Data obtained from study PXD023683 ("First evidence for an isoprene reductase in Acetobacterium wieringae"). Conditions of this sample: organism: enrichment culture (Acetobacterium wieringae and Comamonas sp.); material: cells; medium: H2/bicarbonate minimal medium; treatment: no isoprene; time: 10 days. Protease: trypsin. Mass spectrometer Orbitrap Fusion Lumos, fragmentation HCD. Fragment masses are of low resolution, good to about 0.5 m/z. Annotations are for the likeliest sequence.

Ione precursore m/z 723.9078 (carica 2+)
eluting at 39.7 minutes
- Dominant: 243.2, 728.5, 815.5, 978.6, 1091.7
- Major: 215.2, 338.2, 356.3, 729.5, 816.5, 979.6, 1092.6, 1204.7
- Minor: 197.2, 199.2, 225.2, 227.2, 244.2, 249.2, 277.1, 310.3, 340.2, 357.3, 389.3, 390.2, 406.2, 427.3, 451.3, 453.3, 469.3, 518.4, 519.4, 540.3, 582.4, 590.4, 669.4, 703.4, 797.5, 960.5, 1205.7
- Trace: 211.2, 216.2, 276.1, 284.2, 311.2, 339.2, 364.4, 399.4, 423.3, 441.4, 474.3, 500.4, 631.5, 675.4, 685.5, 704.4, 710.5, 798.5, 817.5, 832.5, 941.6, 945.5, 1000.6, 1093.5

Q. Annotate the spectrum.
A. y2 +EK at 276.1, y3 +L at 389.3, y4 +E at 518.4, y5 +L at 631.5, y6 +P at 728.5, y7 +S at 815.5, y8 +Y at 978.6, y9 +L at 1091.7, y10 +I at 1204.7, b2 +EL at 243.2, b3 +I at 356.3, b4 +L at 469.3, b7 +YSP at 816.5, y4-H2O at 500.4, y6-H2O at 710.5, y7-H2O at 797.5, y8-H2O at 960.5, b2-H2O at 225.2, b3-H2O at 338.2, b4-H2O at 451.3, a2 at 215.2, a4 at 441.4, b3 isotope at 357.3, y3 isotope at 390.2, y6 isotope at 729.5, b7 isotope at 817.5, y8 isotope at 979.6, y9 isotope at 1092.6, y10 isotope at 1205.7

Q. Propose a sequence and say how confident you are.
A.
- ELILYSPLELEK, probability 99%

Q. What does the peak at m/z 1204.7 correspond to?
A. The ion observed at m/z 1204.7 is y10. It represents the last 10 residues (ILYSPLELEK), charge 1+.

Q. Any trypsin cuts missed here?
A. None present.